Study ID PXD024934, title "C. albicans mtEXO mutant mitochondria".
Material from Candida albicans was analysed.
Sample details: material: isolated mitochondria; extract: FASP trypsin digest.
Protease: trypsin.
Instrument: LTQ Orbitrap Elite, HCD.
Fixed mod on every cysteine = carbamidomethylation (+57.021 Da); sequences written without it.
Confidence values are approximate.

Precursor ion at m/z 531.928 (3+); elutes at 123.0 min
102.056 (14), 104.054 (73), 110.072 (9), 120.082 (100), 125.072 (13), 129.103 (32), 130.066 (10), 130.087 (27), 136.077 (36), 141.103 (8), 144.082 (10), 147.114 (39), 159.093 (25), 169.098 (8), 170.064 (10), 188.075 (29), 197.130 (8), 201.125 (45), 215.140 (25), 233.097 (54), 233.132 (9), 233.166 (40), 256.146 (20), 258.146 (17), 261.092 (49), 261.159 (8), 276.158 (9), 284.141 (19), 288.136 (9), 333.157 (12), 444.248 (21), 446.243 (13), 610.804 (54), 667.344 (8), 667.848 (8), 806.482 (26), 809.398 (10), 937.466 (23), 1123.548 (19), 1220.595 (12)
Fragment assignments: -
Likeliest peptide: unidentified
Measured neutral mass: 1592.762 Da